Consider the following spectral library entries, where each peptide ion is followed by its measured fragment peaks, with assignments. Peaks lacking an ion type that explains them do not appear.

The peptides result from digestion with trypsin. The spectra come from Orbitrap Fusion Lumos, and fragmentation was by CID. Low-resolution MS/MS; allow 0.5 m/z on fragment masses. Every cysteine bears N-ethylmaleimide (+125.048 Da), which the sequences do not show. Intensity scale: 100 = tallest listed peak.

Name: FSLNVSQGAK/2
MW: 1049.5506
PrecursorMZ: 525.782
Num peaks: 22
207.11 10 a2
275.08 10 y3
330.15 22 b3-H2O
348.00 6 b3
403.13 10 y4
408.61 18 y8^2
445.15 9 b4-NH3
452.14 7 y9^2
462.14 16 b4
490.13 86 y5
491.10 5 y5 isotope
516.76 100 precursor-H2O^2
543.14 8 b5-H2O
544.09 20 b5-NH3
561.11 24 b5
589.16 39 y6
630.11 4 b6-H2O
703.26 65 y7
758.37 8 b7-H2O
816.30 68 y8
886.31 10 b9-H2O or y9-NH3
903.32 18 y9
Estimated probability: 0.99

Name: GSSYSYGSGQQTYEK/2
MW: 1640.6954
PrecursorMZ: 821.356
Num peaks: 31
258.18 4 y2-H2O
276.14 4 y2
377.17 6 b4-H2O
439.17 15 y3
464.05 9 b5-H2O
482.12 6 b5
540.11 22 y4
627.05 16 b6-H2O
645.09 13 b6
668.16 15 y5
706.21 19 y12^2
749.15 16 y13^2
771.09 13 b8-H2O
789.10 9 b8
793.23 9 y14^2
796.21 8 y6
812.15 15 precursor-H2O^2
853.21 42 y7
940.34 30 y8
974.32 6 b10
979.27 7 y9-H2O
997.35 100 y9
1084.24 4 b11-H2O
1102.40 11 b11
1160.49 52 y10
1185.49 7 b12-H2O
1203.40 9 b12
1247.61 42 y11
1348.51 7 b13-H2O
1366.56 7 b13
1495.52 10 b14
Estimated probability: 0.99

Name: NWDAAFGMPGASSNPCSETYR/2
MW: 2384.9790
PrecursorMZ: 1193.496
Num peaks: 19
687.05 3 b6-H2O
688.04 6 b6-NH3
745.00 4 b7-NH3
876.15 24 b8-NH3
893.08 17 b8
980.27 14 y7
1030.28 3 b10-NH3
1094.23 9 y8
1118.28 4 b11
1136.39 3 y20^2
1268.32 14 y10
1292.29 3 b13
1339.31 3 y11
1406.46 5 b14
1493.70 100 y13
1624.66 6 y14
1681.62 22 y15
1828.58 11 y16
1899.74 3 y17
Estimated probability: 0.99